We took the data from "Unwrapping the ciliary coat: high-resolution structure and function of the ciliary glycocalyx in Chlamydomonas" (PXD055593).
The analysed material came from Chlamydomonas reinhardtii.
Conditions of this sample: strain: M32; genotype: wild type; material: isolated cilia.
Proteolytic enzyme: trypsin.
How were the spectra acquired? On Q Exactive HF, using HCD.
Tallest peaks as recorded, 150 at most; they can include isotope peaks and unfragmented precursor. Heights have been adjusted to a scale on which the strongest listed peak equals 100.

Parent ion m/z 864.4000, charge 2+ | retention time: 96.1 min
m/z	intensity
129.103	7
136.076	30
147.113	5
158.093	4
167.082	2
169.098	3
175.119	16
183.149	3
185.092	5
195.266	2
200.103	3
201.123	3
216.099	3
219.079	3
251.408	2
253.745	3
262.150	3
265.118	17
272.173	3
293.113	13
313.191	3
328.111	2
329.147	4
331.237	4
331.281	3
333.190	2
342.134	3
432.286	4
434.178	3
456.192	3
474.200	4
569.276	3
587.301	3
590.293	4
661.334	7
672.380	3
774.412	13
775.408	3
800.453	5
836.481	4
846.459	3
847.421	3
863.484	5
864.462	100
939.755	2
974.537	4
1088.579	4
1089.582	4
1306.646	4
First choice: YEESMNTVLAQEASR
Posterior probability: 0.99
Mods: none
Monoisotopic mass: 1726.7832 Da
Share of listed intensity explained: 43%
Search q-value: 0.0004
Source protein: AAA+ ATPase domain-containing protein (CHLRE_16g685450v5, A0A2K3CUR8)
Location: 3960-3974
Neutral mass: 1726.785 Da
Residues the ladder does not order: Y1-E2, S4-M5, T7-V8, Q11-E12
Fragment ions:
136.076  immonium Y
158.093  y(1)-17
175.119  y(1)
200.103  internal-AQ
201.123  internal-TV
216.099  internal-NT
219.079  internal-SM
262.150  y(2)
265.118  a(2)
293.113  b(2)
313.191  internal-LAQ
329.147  internal-AQE
333.190  y(3)
590.293  y(5)
661.334  y(6)
774.412  y(7)
775.408  y(7) 13C
974.537  y(9)
1088.579  y(10)
1089.582  y(10) 13C
1306.646  y(12)